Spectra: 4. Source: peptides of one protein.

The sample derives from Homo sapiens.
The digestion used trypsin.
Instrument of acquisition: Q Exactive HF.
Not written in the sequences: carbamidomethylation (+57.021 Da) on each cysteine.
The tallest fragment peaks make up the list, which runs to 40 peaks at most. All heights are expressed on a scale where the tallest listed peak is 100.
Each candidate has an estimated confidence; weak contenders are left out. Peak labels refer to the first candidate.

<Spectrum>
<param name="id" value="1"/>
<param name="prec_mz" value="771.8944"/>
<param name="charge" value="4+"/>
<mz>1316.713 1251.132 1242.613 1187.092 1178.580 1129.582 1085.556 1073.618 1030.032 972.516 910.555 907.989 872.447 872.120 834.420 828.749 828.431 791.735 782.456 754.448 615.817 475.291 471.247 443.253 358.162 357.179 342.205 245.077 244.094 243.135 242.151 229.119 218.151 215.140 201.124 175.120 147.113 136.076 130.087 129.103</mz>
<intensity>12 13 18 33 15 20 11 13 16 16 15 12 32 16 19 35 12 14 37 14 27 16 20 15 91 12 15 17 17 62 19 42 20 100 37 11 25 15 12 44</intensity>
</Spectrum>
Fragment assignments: 147.113 y1; 218.151 y2; 475.291 y5; 782.456 y8; 910.555 y9; 1073.618 y10; 1316.713 y12; 907.989 y16++; 972.516 y17++; 1030.032 y18++; 1129.582 y20++; 1187.092 y21++; 791.735 y21+++; 1251.132 y22++; 834.420 y22+++; 872.120 y23+++; 243.135 b2; 358.162 b3; 471.247 b4; 129.103 y1-H2O; 130.087 y1-NH3; 201.124 y2-NH3; 1085.556 y19-NH3++; 1178.580 y21-NH3++; 1242.613 y22-NH3++; 215.140 a2; 443.253 a4; 229.119 int. DL; 242.151 int. LQ; 244.094 int. QD; 245.077 int. ED; 342.205 int. DLL; 357.179 int. LQD; 136.076 imm(Y); 872.447 y23+++ iso1
Sequence: LEDLLQDAQDEKEQLNEYKGHLSGLAK
Probability: 0.99

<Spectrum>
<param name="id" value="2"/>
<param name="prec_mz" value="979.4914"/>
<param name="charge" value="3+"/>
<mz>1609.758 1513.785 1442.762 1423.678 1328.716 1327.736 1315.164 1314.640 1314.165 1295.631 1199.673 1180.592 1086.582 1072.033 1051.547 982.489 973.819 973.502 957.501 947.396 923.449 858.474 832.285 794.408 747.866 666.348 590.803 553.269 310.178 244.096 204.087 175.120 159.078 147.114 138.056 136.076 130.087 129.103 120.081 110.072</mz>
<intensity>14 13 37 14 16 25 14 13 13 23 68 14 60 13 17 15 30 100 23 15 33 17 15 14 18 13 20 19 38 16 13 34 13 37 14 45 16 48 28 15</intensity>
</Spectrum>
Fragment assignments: 147.114 y1; 310.178 y2; 553.269 y4; 666.348 y5; 794.408 y6; 923.449 y7; 1051.547 y8; 1180.592 y9; 590.803 y9++; 1295.631 y10; 1423.678 y11; 747.866 y12++; 1609.758 y13; 982.489 y16++; 159.078 b2; 858.474 b8; 973.502 b9; 1086.582 b10; 1199.673 b11; 1327.736 b12; 1442.762 b13; 1513.785 b14; 1072.033 b19++; 1314.165 b23++; 129.103 y1-H2O; 130.087 y1-NH3; 973.819 prec-NH3+++; 244.096 int. QD; 136.076 imm(Y)
Sequence: SATVTRLEDLLQDAQDEKEQLNEYK
Probability: 0.99

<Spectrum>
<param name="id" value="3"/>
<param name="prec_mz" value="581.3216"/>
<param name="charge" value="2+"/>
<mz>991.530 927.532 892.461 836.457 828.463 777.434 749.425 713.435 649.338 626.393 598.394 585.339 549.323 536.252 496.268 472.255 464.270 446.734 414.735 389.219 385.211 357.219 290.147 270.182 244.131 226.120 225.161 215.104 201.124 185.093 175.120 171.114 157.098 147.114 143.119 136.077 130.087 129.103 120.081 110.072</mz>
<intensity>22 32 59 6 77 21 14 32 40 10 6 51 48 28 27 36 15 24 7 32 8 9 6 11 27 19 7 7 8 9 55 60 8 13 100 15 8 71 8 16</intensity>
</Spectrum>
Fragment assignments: 175.120 y1; 290.147 y2; 389.219 y3; 536.252 y4; 649.338 y5; 777.434 y6; 892.461 y7; 446.734 y7++; 991.530 y8; 496.268 y8++; 171.114 b2; 270.182 b3; 385.211 b4; 626.393 b6; 472.255 y4-CH4SO; 585.339 y5-CH4SO; 713.435 y6-CH4SO; 828.463 y7-CH4SO; 414.735 y7-CH4SO++; 927.532 y8-CH4SO; 464.270 y8-CH4SO++; 143.119 a2; 598.394 a6; 549.323 prec-CH4SO++; 215.104 int. VD; 244.131 int. DK
Sequence: GLVDKIM[+15.9949]VDR
Probability: 0.99

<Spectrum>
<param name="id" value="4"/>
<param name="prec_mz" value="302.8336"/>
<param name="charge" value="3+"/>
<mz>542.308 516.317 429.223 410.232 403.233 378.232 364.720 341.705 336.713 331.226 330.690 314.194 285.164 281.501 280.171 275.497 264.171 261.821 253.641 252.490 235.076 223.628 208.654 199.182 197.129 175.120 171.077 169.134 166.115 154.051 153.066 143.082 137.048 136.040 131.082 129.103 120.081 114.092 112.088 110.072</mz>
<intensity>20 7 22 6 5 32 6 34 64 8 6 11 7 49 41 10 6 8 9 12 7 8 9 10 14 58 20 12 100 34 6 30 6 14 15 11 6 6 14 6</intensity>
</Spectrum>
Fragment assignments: 175.120 y1; 166.115 y2++; 223.628 y3++; 280.171 y4++; 336.713 y5++; 410.232 y6++; 235.076 b2; 314.194 y2-NH3; 429.223 y3-NH3; 542.308 y4-NH3; 378.232 y6-CH4SO++; 171.077 b2-CH4SO; 281.501 prec-CH4SO+++; 112.088 imm(R-NH3)
Sequence: SM[+15.9949]IIDRR
Probability: 0.99

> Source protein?
Plectin (PLEC, Q15149).